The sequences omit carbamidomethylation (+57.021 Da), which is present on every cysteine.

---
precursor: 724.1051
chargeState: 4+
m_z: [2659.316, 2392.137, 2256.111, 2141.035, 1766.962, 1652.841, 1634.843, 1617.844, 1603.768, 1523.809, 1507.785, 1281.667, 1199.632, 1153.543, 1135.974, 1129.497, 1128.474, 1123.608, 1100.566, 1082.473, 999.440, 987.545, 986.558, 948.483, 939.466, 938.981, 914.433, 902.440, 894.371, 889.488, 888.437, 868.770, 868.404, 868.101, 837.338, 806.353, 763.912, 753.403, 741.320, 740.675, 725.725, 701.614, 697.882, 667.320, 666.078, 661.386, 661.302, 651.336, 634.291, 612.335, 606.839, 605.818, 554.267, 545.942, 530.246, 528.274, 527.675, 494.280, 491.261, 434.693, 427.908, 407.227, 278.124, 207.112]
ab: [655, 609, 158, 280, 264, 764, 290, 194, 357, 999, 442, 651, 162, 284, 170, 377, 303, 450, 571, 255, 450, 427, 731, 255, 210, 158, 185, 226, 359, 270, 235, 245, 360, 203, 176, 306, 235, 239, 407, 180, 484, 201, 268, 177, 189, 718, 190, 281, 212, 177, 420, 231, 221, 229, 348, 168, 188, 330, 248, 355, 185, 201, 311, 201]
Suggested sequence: SFGPIHNDMELEELASHPLDHHLVR
Estimated confidence: 0.99
Modifications: none; Calculated mass: 2892.3977 Da; Mass error: -2.2 ppm; Bonds covered: 16 of 24; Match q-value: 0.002; From protein: Collagen alpha-5(VI) chain (Col6a5, A6H584); Position in protein: 2476-2500; Stretches of unproven order: S1-F2, P4-I5, H6-N7, L19-D20, H21-R25
Fragment ions: a2 at 207.112, b8^2+ at 434.693, y10^2+ at 605.818, y5 at 661.386, y12^2+ at 697.882, b13-H2O^2+ at 741.320, y13-H2O^2+ at 753.403, y22^3+ at 868.101, b8 at 868.404, y7 at 889.488, y16-H2O^2+ at 938.981, y16-NH3^2+ at 939.466, y8 at 986.558, b9 at 999.440, y9 at 1123.608, b10 at 1128.474, y11 at 1281.667, y13 at 1523.809, y14-H2O at 1634.843, y14 at 1652.841, y18 at 2141.035, y20 at 2392.137, y23 at 2659.316

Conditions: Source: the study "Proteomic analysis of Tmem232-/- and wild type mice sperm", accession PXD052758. This sample is of Mus musculus origin. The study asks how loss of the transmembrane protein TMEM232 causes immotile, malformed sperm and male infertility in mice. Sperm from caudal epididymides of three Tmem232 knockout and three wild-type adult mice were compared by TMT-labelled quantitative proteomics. Conditions of this sample: material: sperm from caudal epididymis; time: 8 weeks old; multiplexed genotypes: Tmem232 knockout and wild type. Proteins were subjected to digestion with trypsin. Mass spectrometer used: timsTOF Pro. Fragments with a clear isotope pattern were recalculated as singly charged ions.